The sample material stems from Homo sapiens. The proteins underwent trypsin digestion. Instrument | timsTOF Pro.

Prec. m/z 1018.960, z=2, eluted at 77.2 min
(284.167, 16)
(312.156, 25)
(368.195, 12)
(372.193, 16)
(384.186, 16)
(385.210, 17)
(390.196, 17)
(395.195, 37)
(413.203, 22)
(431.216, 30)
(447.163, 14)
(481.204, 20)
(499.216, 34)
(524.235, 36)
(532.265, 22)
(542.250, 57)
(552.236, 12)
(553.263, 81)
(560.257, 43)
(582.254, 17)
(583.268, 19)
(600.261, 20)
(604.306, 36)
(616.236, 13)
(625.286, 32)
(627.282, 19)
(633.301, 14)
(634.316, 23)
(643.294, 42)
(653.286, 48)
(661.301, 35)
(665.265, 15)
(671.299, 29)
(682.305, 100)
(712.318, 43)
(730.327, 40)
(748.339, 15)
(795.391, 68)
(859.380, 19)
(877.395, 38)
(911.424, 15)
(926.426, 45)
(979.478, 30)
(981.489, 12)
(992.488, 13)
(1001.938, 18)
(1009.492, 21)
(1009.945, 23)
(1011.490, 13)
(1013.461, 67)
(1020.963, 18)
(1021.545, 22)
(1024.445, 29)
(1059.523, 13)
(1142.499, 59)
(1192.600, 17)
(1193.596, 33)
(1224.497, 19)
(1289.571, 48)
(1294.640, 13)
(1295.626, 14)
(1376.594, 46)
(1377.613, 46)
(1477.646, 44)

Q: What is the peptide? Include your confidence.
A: {"ESLTETSFESMIEYENK": "99%"}

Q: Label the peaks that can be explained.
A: 390.196 = y3, 553.263 = y4, 682.305 = y5, 795.391 = y6, 926.426 = y7, 1013.461 = y8, 1142.499 = y9, 1289.571 = y10, 1376.594 = y11, 1477.646 = y12, 431.216 = b4, 560.257 = b5, 661.301 = b6, 748.339 = b7, 1024.445 = b9, 372.193 = y3-H2O, 665.265 = y5-NH3, 312.156 = b3-H2O, 413.203 = b4-H2O, 542.250 = b5-H2O, 643.294 = b6-H2O, 730.327 = b7-H2O, 877.395 = b8-H2O, 1224.497 = b11-H2O, 1009.945 = p-H2O^2

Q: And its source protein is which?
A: Reticulon-4 (RTN4, Q9NQC3), residues 769 to 785.

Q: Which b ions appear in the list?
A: b4, b5, b6, b7 and b9.